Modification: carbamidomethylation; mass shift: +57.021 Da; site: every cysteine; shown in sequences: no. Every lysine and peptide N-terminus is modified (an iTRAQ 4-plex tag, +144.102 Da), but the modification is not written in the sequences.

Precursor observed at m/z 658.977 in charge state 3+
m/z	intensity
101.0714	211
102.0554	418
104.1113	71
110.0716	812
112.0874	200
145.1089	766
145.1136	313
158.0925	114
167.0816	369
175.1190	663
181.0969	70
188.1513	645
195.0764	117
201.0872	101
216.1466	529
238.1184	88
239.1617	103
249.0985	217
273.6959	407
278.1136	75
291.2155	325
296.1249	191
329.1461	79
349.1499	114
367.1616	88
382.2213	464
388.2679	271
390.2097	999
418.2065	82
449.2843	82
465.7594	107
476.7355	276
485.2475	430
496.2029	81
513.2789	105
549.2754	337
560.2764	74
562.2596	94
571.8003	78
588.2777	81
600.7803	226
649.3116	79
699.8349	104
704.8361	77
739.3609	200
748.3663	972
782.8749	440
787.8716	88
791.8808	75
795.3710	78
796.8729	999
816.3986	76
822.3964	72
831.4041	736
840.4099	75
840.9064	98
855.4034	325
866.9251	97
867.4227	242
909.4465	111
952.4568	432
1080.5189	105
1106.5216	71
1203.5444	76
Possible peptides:
1) APS[+79.9663]PTAEQPPGRGDNTR (near certain)
Modified residues: phosphorylation on S3
Molecular formula: C75[13C]3H128N26[15N]O31P
Theoretical neutral mass: 1973.9078 Da
Cleavages seen: 9 of 16
Neutral mass: 1973.909 Da
Order not shown by the fragments: P2-S3, A6-E7, P9-R12, G13-D14, N15-T16
Ion assignments:
101.0714	211	immonium Q
102.0554	418	immonium E
104.1113	71	unknown
110.0716	812	unknown
112.0874	200	immonium R-NH3
145.1089	766	intact tag
145.1136	313	unknown
158.0925	114	y1-NH3
167.0816	369	unknown
175.1190	663	y1
181.0969	70	unknown
188.1513	645	a1
195.0764	117	unknown
201.0872	101	int. AE
216.1466	529	b1
238.1184	88	unknown
239.1617	103	unknown
249.0985	217	unknown
273.6959	407	unknown
278.1136	75	unknown
291.2155	325	unknown
296.1249	191	unknown
329.1461	79	int. AEQ
349.1499	114	unknown
367.1616	88	unknown
382.2213	464	b3-H3PO4
388.2679	271	unknown
390.2097	999	y3
418.2065	82	unknown
449.2843	82	unknown
465.7594	107	unknown
476.7355	276	y9-NH3++
485.2475	430	y9++
496.2029	81	unknown
513.2789	105	unknown
549.2754	337	y10++
560.2764	74	unknown
562.2596	94	y5
571.8003	78	unknown
588.2777	81	unknown
600.7803	226	unknown
649.3116	79	y12++
699.8349	104	y13++
704.8361	77	unknown
739.3609	200	y14-H2O++
748.3663	972	y14++
782.8749	440	y15-H3PO4++
787.8716	88	unknown
791.8808	75	unknown
795.3710	78	unknown
796.8729	999	unknown
816.3986	76	unknown
822.3964	72	unknown
831.4041	736	y16-H3PO4++
840.4099	75	unknown
840.9064	98	unknown
855.4034	325	y8-NH3
866.9251	97	unknown
867.4227	242	unknown
909.4465	111	unknown
952.4568	432	y9-NH3
1080.5189	105	y10-NH3
1106.5216	71	unknown
1203.5444	76	unknown

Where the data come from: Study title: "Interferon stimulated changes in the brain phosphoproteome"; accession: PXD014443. The sample originates from Mus musculus. Conditions of this sample: material: primary astrocytes; extract: singly phosphorylated peptides; fraction: 2. Digestion: trypsin. Spectrometer: Q Exactive.